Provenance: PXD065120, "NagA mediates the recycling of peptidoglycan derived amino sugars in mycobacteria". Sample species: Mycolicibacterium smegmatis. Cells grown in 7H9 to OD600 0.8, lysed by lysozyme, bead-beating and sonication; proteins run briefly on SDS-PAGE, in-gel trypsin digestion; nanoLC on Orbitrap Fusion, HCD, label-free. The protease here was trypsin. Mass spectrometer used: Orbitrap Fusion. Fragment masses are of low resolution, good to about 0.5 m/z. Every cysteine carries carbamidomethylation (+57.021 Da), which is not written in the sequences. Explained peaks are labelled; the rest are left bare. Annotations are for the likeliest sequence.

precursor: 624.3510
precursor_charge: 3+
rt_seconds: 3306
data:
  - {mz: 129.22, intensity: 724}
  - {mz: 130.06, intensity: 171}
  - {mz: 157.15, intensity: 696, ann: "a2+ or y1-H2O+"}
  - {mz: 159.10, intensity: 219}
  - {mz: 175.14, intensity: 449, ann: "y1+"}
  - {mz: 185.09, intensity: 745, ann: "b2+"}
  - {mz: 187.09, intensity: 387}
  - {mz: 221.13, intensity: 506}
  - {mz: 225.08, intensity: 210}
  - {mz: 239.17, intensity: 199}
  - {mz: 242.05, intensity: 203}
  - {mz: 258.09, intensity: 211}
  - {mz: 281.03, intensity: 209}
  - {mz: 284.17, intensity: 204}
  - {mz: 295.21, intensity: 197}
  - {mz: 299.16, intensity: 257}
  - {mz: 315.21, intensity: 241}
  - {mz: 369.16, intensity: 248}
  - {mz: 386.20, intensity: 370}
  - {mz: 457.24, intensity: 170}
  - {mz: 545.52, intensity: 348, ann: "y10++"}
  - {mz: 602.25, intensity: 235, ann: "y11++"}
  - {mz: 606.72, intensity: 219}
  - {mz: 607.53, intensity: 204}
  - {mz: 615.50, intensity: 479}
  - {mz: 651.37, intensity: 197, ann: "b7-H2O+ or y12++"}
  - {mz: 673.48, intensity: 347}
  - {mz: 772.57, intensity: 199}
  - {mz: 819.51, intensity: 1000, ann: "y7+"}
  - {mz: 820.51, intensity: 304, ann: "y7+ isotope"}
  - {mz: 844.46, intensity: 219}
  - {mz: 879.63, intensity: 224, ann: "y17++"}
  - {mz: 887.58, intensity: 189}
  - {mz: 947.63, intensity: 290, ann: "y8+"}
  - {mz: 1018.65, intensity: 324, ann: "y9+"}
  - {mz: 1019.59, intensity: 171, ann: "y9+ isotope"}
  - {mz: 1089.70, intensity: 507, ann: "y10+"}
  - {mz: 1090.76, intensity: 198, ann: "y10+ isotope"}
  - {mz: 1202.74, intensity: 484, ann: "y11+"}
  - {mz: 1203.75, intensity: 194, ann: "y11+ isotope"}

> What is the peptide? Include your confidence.
LAGEQAVLAAKPDAYVVR 99%

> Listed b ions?
b2.

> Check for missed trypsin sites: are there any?
No missed sites.

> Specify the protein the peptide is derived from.
dTDP-4-dehydrorhamnose reductase (rmlD, A0QTF8), residues 162 to 179.

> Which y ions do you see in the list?
y1, y7, y8, y9, y10, y11 and y17.